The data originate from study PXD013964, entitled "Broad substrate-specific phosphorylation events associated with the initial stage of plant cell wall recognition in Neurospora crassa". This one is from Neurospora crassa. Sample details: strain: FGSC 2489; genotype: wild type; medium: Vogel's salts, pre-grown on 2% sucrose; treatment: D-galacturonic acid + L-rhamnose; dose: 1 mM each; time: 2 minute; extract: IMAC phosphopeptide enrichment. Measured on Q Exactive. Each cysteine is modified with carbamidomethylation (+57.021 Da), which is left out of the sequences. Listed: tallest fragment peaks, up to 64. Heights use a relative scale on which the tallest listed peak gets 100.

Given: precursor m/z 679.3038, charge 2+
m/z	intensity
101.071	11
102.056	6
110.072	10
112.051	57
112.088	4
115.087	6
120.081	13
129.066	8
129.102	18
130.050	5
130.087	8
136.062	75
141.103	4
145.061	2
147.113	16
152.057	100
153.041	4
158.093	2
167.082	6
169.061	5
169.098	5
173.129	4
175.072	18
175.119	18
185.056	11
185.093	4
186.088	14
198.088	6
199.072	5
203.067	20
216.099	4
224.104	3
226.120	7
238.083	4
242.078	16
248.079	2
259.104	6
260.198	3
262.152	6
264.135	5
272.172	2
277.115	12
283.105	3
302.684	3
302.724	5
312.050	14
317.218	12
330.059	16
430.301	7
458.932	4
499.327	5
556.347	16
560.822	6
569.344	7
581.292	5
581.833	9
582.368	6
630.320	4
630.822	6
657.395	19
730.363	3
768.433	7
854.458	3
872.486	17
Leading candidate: DSGQSQTGS[+79.9663]LGLK [0.95]
Modifications: phosphorylation on S9 | Mass error: +0.6 ppm | Matched intensity: 29% | Bond coverage: 5 of 12 | Order taken from the database: D1-S2, G3-S9
Assignments: 101.071 (Imm-Q), 129.102 (y1-H2O), 130.087 (y1-NH3), 147.113 (y1), 175.072 (a2), 185.056 (b2-H2O), 203.067 (b2), 242.078 (b3-H2O), 260.198 (y2), 317.218 (y3), 430.301 (y4), 499.327 (y5-H3PO4), 556.347 (y6-H3PO4), 630.320 (precursor-H3PO4++), 630.822 (precursor-H3PO4++ isotope), 657.395 (y7-H3PO4), 872.486 (y9-H3PO4)